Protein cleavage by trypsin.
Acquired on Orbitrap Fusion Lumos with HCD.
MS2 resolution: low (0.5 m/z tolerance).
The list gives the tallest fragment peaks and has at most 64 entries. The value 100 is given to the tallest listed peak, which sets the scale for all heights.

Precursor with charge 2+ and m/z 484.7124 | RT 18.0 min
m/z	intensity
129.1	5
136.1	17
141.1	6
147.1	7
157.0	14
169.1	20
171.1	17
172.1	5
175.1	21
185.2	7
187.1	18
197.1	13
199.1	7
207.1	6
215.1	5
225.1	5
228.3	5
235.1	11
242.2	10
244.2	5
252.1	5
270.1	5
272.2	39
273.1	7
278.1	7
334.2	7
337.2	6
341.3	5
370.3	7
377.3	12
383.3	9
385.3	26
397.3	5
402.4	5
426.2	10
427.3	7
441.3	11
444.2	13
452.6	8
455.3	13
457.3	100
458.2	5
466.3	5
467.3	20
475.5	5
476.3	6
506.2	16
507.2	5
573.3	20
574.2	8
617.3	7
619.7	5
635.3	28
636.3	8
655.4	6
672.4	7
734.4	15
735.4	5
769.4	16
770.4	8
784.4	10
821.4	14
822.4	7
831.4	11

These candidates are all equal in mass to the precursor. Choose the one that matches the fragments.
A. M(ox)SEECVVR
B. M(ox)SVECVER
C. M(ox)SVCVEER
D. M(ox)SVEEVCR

Option D.

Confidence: high, 99%
Matched peaks: {"175.1": "y1", "207.1": "a2", "235.1": "b2", "278.1": "y2", "334.2": "b3", "377.3": "y3", "506.2": "y4", "507.2": "y4 isotope", "617.3": "y5-H2O", "635.3": "y5", "636.3": "y5 isotope", "734.4": "y6", "735.4": "y6 isotope", "821.4": "y7", "822.4": "y7 isotope"}